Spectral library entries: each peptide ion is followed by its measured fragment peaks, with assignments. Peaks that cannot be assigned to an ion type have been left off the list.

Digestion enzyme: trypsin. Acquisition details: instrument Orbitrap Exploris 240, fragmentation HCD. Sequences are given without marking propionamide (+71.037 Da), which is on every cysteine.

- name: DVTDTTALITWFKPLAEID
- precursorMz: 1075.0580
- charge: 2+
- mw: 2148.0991
   Product m/z              I          label
       159.093              9     immonium W
       183.149             17     int. PL-CO
       187.108             37             a2
       197.129             13    int. IT-H2O
       211.145             28        int. PL
       215.104             35             b2
       215.140             11        int. IT
       217.082             19        int. TD
       243.135             13        int. EI
       247.127             40             y2
       276.171             31        int. FK
       282.183             16       int. PLA
       288.132             18        int. TW
       300.119             23   int. TDT-H2O
       314.171             13       int. LAE
       316.151             22             b3
       318.131             20       int. TDT
       410.278             12      int. KPLA
       411.224             48      int. PLAE
       417.195             11      int. VTDT
       431.176             10             b4
       514.215             15         b5-H2O
       524.305             23     int. PLAEI
       532.227             27             b5
       548.286             11      int. ITWF
       615.262             33         b6-H2O
       657.346             86             y6
       658.339             24      y11-NH3^2
       686.289             84         b7-H2O
       704.309             40             b7
       768.402             12         y7-NH3
       785.440             71             y7
       799.367             42         b8-H2O
       817.391             77             b8
       912.457             17         b9-H2O
       930.476             16             b9
       932.503             44             y8
      1013.521             25        b10-H2O
      1031.529             12            b10
      1118.589             49             y9
      1219.630            100            y10
      1332.725             57            y11
      1445.797             31            y12
      1516.843             30            y13
      1617.866             17            y14
      1902.981             12            b17
$$$$
Chance of being right: 0.99

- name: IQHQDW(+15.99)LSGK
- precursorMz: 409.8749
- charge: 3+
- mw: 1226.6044
   Product m/z              I          label
       129.102            100         y1-H2O
       130.086             44         y1-NH3
       147.113             61             y1
       186.124             21         y2-H2O
       204.134             59             y2
       240.135              8   int. LSG-H2O
       242.151              7             b2
       258.144              8       int. LSG
       291.167             95             y3
       311.651             11           b5^2
       379.210             14             b3
       381.151             17       int. HQD
       404.247             40             y4
       493.740             10           y8^2
       548.761             24       y9-H2O^2
       549.260             38       y9-NH3^2
       606.318             16             y5
       622.288             19             b5
       721.356             14             y6
       831.399              8         y7-H2O
       832.384             18         y7-NH3
       849.415             18             y7
$$$$
Chance of being right: 0.90